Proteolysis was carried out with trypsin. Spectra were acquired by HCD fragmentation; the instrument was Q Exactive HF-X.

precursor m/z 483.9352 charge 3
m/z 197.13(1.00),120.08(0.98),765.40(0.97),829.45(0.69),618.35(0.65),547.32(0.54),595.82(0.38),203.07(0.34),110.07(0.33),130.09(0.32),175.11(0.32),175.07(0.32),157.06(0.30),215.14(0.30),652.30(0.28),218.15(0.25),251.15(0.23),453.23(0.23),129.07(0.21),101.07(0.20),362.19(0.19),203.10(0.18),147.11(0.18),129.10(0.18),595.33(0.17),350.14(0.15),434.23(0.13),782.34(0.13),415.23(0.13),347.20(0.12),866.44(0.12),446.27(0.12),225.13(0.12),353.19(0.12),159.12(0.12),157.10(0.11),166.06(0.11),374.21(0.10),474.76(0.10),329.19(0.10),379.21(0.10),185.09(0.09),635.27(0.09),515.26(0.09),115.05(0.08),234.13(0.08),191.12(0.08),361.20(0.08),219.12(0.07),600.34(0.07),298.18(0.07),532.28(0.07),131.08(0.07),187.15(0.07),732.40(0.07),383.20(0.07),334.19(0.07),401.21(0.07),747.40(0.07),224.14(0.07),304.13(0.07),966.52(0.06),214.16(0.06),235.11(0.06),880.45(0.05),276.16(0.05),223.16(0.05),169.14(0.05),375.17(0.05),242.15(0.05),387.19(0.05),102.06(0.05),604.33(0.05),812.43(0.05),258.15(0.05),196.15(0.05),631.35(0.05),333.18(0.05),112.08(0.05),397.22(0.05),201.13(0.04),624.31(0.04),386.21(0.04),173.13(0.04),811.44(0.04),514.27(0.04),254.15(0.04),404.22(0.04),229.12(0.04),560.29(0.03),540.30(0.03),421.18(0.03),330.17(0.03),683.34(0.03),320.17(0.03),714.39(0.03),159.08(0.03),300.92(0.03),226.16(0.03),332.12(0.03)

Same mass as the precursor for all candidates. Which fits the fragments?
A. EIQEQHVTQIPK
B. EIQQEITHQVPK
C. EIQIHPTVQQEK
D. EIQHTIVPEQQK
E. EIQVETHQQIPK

EIQIHPTVQQEK, option C. How many b and y ions does each candidate match? 3 for A, 3 for B, 11 for C, 4 for D and 3 for E.

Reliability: almost certain
Assignments: [(147.11, "y1"), (276.16, "y2"), (404.22, "y3"), (532.28, "y4"), (631.35, "y5"), (732.40, "y6"), (829.45, "y7"), (415.23, "y7²⁺"), (966.52, "y8"), (540.30, "y9²⁺"), (604.33, "y10²⁺"), (129.10, "y1-H2O"), (130.09, "y1-NH3"), (258.15, "y2-H2O"), (386.21, "y3-H2O"), (387.19, "y3-NH3"), (514.27, "y4-H2O"), (515.26, "y4-NH3"), (714.39, "y6-H2O"), (811.44, "y7-H2O"), (812.43, "y7-NH3"), (474.76, "y8-H2O²⁺"), (595.33, "y10-H2O²⁺"), (595.82, "y10-NH3²⁺"), (225.13, "b2-H2O"), (353.19, "b3-H2O"), (102.06, "a1"), (215.14, "a2"), (298.18, "int. PTV"), (329.19, "int. TVQ"), (379.21, "int. QIH"), (683.34, "int. PTVQQE"), (101.07, "imm Q"), (110.07, "imm H")]
Another precursor seems to contribute: SDFATVEAK, 2+, precursor 484.25. Ions: b2 203.07, y2 218.15, y3 347.20, b3 350.14, b4 421.18, y4 446.27, y5 547.32, y6 618.35, y8 880.45